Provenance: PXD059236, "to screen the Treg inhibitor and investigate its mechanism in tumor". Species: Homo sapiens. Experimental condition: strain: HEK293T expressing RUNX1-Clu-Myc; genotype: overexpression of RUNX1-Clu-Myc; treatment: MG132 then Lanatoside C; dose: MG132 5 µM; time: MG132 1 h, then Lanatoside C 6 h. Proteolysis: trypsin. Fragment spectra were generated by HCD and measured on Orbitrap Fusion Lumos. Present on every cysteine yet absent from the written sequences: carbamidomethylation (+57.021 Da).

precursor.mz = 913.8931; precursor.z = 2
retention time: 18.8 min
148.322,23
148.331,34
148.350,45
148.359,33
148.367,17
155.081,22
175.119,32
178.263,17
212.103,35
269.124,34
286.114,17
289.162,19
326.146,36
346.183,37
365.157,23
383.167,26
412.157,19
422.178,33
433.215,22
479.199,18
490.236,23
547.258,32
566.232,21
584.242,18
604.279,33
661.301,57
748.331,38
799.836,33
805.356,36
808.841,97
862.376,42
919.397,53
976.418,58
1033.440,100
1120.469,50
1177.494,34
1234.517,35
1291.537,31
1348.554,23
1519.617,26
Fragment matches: [(175.119, "y1"), (289.162, "y3"), (346.183, "y4"), (433.215, "y5"), (490.236, "y6"), (547.258, "y7"), (604.279, "y8"), (661.301, "y9"), (748.331, "y10"), (805.356, "y11"), (862.376, "y12"), (919.397, "y13"), (976.418, "y14"), (1033.440, "y15"), (1120.469, "y16"), (1177.494, "y17"), (1234.517, "y18"), (1291.537, "y19"), (1348.554, "y20"), (1519.617, "y23"), (808.841, "y24^2"), (799.836, "y24-H2O^2"), (155.081, "int PG"), (212.103, "int PGG"), (269.124, "int PGGG"), (326.146, "int PGGGG"), (383.167, "int PGGGGG")]
Best match: [Gln->pyro-Glu]-QVPGGGGGGGSGGGGGSGGGGSGGGR (0.99)
Mods: cyclisation to pyroglutamate on the N-terminus | Calculated monoisotopic mass: 1825.7688 Da | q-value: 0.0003 | Source protein: Signal recognition particle subunit SRP68 (SRP68, Q9UHB9) | Position in protein: 6-31 | Stretches of unproven order: Q1-V2